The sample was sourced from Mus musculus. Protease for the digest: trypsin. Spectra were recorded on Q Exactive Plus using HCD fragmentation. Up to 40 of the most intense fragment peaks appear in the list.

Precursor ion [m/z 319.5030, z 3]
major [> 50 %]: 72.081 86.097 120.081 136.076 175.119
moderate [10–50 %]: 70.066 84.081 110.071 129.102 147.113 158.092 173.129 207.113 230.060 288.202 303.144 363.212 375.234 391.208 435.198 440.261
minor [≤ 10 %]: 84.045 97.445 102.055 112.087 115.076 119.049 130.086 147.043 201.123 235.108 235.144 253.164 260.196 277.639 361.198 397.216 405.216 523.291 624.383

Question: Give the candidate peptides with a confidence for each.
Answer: YRDFSLR
Certainty: 0.98
Competing matches: none

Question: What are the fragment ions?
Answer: y1 = 175.119, y2 = 288.202, y3 = 375.234, y6++ = 397.216, b3 = 435.198, y1-NH3 = 158.092, b2-NH3 = 303.144, internal SL-CO = 173.129, internal SL = 201.123, internal FS-CO = 207.113, internal FS = 235.108, imm L/I = 86.097, imm R-NH3 = 112.087, imm F = 120.081, imm Y = 136.076

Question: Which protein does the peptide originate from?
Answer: Kalirin (Kalrn, A2CG49), residues 1193 to 1199; it is shared, with other genes numbering 1.

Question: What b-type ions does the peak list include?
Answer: b3.

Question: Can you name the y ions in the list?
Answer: y1, y2, y3 and y6.

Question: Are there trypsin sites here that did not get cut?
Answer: 1 (after R2).